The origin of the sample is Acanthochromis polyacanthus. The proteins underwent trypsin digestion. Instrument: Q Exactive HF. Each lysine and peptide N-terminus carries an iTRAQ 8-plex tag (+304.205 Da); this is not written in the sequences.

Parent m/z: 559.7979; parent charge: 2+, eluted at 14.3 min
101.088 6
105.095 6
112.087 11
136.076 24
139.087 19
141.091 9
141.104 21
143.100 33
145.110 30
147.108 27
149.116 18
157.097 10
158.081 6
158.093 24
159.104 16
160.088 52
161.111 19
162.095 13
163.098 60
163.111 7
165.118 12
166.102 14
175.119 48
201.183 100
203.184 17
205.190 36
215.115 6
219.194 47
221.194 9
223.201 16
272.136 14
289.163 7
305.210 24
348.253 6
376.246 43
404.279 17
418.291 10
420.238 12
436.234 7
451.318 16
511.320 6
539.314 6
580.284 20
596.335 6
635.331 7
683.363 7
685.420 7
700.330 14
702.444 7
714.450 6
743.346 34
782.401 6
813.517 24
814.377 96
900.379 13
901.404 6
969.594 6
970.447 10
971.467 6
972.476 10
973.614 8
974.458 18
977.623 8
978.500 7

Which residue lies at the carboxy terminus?
Arginine, i.e. R.

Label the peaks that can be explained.
y1 = 175.119; b1 = 376.246; y7 = 743.346; y1-NH3 = 158.093; Y immonium = 136.076; y6 = 580.284; y3-NH3 = 272.136; R-NH3 immonium = 112.087; b4 = 683.363; y4 = 436.234; y3 = 289.163; y2-NH3 = 215.115; b3 = 596.335; a1 = 348.253; b2 = 539.314; a2 = 511.320

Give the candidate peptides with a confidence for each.
AYGSFGGR
Confidence: secure

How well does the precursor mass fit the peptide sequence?
From the calculated m/z, 559.7984, an error of -1.0 ppm follows.